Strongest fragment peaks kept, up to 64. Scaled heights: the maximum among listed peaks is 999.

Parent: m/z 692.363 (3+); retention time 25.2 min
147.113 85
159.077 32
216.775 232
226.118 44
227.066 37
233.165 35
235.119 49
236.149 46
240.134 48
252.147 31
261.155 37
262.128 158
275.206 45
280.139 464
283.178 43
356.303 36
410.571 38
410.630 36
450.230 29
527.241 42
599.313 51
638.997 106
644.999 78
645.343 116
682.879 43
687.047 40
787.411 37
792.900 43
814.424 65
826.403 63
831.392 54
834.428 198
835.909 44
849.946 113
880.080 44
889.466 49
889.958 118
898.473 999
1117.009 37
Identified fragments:
898.473 → y19 2+
280.139 → b3
262.128 → b3-H2O
889.958 → y19-NH3 2+
849.946 → y18 2+
147.113 → y1
644.999 → y20 3+
814.424 → y17 2+
599.313 → y19 3+
889.466 → y19-H2O 2+
235.119 → int. HP
240.134 → int. PAA
261.155 → y3
252.147 → a3
Best candidate: AAHPAAIVAAGGGDRDREVGGK (uncertain)

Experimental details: Sample organism: Mus musculus. Recorded for this sample: strain: NRAS-mutated mouse melanoma cells; material: cultured melanoma cells; medium: HAM F-12 with 10% fetal bovine serum; extract: anti-ARAF immunoprecipitation, on-bead tryptic digest. Digestion of the proteins employed trypsin. Data were collected with HCD fragmentation on Q Exactive HF-X.